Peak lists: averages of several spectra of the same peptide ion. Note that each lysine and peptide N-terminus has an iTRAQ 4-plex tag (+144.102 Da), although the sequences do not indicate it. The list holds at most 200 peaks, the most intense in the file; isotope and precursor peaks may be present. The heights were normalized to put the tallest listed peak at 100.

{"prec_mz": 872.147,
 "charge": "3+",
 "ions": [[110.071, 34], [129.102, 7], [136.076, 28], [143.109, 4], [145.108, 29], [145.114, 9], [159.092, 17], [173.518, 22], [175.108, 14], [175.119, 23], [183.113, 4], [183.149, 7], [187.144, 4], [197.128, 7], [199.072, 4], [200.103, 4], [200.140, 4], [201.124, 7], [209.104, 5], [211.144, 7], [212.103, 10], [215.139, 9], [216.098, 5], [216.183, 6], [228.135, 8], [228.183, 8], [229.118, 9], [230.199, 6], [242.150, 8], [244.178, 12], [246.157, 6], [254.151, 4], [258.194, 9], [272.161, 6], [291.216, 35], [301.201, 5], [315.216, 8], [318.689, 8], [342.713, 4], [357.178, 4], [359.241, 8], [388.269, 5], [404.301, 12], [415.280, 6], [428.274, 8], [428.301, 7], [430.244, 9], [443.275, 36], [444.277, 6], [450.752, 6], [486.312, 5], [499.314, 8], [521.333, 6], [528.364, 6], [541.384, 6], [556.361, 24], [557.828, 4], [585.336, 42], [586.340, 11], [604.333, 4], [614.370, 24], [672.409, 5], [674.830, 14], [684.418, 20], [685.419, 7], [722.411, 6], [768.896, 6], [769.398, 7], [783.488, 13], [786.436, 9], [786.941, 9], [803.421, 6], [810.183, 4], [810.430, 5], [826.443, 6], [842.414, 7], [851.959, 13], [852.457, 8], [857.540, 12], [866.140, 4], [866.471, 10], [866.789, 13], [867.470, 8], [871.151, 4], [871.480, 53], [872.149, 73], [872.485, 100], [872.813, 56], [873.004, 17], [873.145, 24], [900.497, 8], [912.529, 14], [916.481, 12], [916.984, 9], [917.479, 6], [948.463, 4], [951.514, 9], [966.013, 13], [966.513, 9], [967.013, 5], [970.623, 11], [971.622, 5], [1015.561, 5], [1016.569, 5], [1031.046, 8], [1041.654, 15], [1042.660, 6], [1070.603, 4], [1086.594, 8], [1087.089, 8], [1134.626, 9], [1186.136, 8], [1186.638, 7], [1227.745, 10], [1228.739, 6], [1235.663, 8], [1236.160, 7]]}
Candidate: VAQLQVEMGASEWALKPELAR 0.99
PTMs: only the fixed ones
Calculated monoisotopic mass: 2613.4192 Da
Cleavages seen: 17 of 20
Residues whose order the peaks leave open: G9-A10, S11-E12, P17-E18
Peak annotations:
y1	175.119
y2	246.157
y3	359.241
y5	585.336
y6	857.540
y7	970.623
y8	1041.654
y8^2	521.333
y9	1227.745
y9^2	614.370
y11^2	722.411
y13^2	786.436
y14^2	851.959
y15^2	916.481
y16^2	966.013
y18^2	1086.594
y20^2	1186.136
b1	244.178
b2	315.216
b3	443.275
b4	556.361
b5	684.418
b6	783.488
b7	912.529
b16^2	1015.561
a1	216.183
a3	415.280
a4	528.364
precursor-H2O^3	866.140
precursor-NH3^3	866.471
precursor^3	872.149
internal-AQ	200.103
internal-QV-CO	200.140
internal-VE-CO	201.124
internal-GAS	216.098
internal-QV	228.135
internal-VE	229.118
internal-QL	242.150
internal-QVE	357.178
imm. W	159.092
cleaved tag	145.108
b3 iso1	444.277
y5 iso1	586.340
b5 iso1	685.419
y13^2 iso1	786.941
y14^2 iso1	852.457
precursor^3 iso1	872.485
precursor^3 iso2	872.813
precursor^3 iso3	873.145
y15^2 iso1	916.984
y15^2 iso2	917.479
y16^2 iso1	966.513
y16^2 iso2	967.013
y7 iso1	971.622
y8 iso1	1042.660
y18^2 iso1	1087.089
y20^2 iso1	1186.638
y9 iso1	1228.739

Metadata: The sample was sourced from Plasmodium falciparum. Fragmentation was carried out by HCD.